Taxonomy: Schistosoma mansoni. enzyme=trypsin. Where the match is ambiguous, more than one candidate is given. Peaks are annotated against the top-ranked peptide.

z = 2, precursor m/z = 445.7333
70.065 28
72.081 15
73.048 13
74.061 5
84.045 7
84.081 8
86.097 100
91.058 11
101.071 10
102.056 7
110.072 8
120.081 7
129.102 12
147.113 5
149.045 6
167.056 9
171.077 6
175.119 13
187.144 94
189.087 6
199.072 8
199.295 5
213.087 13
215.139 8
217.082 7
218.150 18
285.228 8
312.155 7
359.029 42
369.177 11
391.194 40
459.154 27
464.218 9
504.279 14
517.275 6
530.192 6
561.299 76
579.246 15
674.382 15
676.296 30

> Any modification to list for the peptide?
No, there is none to report.

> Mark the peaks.
immonium E-H2O	84.045
immonium L/I	86.097
a1	102.056
y1	175.119
a2	189.087
b2-H2O	199.072
b2	217.082
b3-H2O	312.155
b4-H2O	369.177
y3	391.194
y4	504.279
y5	561.299
y6	674.382

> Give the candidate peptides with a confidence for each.
ESLGLSER (confident)